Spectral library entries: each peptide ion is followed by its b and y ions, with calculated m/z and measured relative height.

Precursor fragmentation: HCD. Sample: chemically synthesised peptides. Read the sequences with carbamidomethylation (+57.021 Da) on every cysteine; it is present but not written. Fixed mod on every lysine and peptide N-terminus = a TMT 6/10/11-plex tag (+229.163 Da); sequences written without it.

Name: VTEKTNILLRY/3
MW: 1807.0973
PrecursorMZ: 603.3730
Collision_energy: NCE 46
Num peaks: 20
182.081 3 y1+
329.239 20 b1+
338.182 6 y2+
430.286 10 b2+
451.266 5 y3+
458.797 16 b4++
509.321 17 b5++
559.329 14 b3+
564.350 7 y4+
566.342 100 b6++
622.884 19 b7++
625.395 3 y8++
677.434 5 y5+
679.426 4 b8++
735.968 4 b9++
740.440 5 y10++
791.477 6 y6+
892.525 6 y7+
1131.677 2 b6+
1479.873 3 y10+

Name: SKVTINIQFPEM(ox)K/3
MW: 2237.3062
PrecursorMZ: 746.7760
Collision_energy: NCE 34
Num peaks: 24
317.202 2 b1+
337.734 2 b2++
375.207 28 y4++
376.276 10 y1+
387.268 4 b3++
437.792 19 b4++
448.741 9 y5++
494.334 16 b5++
523.311 7 y2+
551.355 100 b6++
607.897 52 b7++
652.354 6 y3+
671.927 97 b8++
745.461 24 b9++
749.406 36 y4+
773.529 3 b3+
874.576 3 b4+
896.475 8 y5+
987.660 3 b5+
1024.533 3 y6+
1101.703 6 b6+
1214.787 3 b7+
1342.846 3 b8+
1489.914 1 b9+

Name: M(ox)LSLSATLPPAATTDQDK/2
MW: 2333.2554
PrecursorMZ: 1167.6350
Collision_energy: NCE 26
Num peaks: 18
376.276 21 y1+
377.206 5 b1+
490.290 7 b2+
577.322 6 b3+
619.361 15 y3+
636.835 5 y10++
690.406 7 b4+
777.438 9 b5+
835.436 3 y5+
848.475 10 b6+
936.484 6 y6+
949.523 22 b7+
1007.521 4 y7+
1062.607 66 b8+
1175.611 4 y9+
1272.663 100 y10+
1385.747 7 y11+
1486.795 4 y12+

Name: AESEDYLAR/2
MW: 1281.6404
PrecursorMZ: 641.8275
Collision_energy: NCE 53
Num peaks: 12
175.119 100 y1+
246.156 18 y2+
301.207 35 b1+
359.240 7 y3+
430.250 33 b2+
517.282 16 b3+
522.303 23 y4+
637.330 2 y5+
646.325 14 b4+
761.352 53 b5+
853.405 2 y7+
924.415 1 b6+

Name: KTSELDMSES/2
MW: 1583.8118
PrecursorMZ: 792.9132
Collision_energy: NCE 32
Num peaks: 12
235.092 1 y2+
322.124 1 y3+
509.321 7 b5++
566.834 100 b6++
587.428 3 b1+
632.355 22 b7++
675.871 22 b8++
740.392 17 b9++
904.550 2 b4+
1017.634 1 b5+
1132.661 5 b6+
1263.702 1 b7+

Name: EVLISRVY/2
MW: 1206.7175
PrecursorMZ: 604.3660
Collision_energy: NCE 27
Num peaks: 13
182.081 26 y1+
281.150 11 y2+
359.213 49 b1+
458.281 36 b2+
464.295 100 b6++
513.829 59 b7++
524.283 11 y4+
571.365 48 b3+
637.367 11 y5+
684.449 51 b4+
750.451 28 y6+
771.481 17 b5+
849.519 43 y7+

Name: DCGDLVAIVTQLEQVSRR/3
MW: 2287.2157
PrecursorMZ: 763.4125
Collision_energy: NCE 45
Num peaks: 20
175.119 32 y1+
323.193 3 y5++
331.220 1 y2+
345.197 11 b1+
418.252 2 y3+
505.228 5 b2+
517.320 1 y4+
558.810 1 y9++
562.249 6 b3+
645.379 2 y5+
677.276 100 b4+
774.422 1 y6+
790.360 66 b5+
887.506 1 y7+
889.429 30 b6+
960.466 33 b7+
1015.564 2 y8+
1057.559 4 b17++
1073.550 4 b8+
1116.612 1 y9+

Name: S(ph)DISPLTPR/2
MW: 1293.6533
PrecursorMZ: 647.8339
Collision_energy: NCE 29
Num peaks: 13
175.119 22 y1+
272.172 66 y2+
373.219 25 y3+
397.169 38 b1+
486.303 6 y4+
512.195 81 b2+
583.356 70 y5+
625.280 42 b3+
670.388 58 y6+
712.312 18 b4+
783.472 100 y7+
898.499 27 y8+
922.448 14 b6+

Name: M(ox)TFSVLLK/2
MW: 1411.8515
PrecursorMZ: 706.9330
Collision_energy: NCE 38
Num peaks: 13
376.276 100 y1+
377.206 21 b1+
478.253 9 b2+
489.360 63 y2+
602.444 62 y3+
625.322 5 b3+
701.512 26 y4+
712.354 10 b4+
788.544 30 y5+
811.422 9 b5+
924.506 8 b6+
935.613 54 y6+
1036.660 23 y7+

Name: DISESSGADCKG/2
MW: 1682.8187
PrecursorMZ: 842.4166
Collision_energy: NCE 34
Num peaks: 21
345.197 100 b1+
433.297 15 y2+
458.281 37 b2+
545.313 22 b3+
593.328 97 y3+
674.356 33 b4+
708.355 15 y4+
761.388 22 b5+
779.392 7 y5+
804.901 14 b11++
836.413 19 y6+
848.420 12 b6+
905.441 11 b7+
923.445 19 y7+
976.478 9 b8+
1010.477 24 y8+
1091.505 42 b9+
1139.520 8 y9+
1226.552 22 y10+
1251.536 3 b10+
1339.636 12 y11+

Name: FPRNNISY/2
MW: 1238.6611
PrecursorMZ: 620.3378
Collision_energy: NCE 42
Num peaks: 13
182.081 34 y1+
269.113 22 y2+
372.721 12 b4++
377.239 100 b1+
429.743 40 b5++
474.291 6 b2+
486.285 7 b6++
529.801 10 b7++
630.393 3 b3+
744.435 3 b4+
766.384 2 y6+
858.478 9 b5+
863.437 27 y7+

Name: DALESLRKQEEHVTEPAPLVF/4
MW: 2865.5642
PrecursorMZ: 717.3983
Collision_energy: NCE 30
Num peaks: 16
166.086 7 y1+
265.155 12 y2+
475.292 5 y4+
632.351 5 b12+++
658.361 1 b4+
665.374 6 b13+++
699.056 5 b14+++
742.071 38 b15+++
774.422 12 b16+++
798.101 100 b17+++
830.452 8 b18+++
868.146 37 b19+++
901.169 2 b20+++
997.557 2 b13++
1112.602 3 b15++
1196.647 2 b17++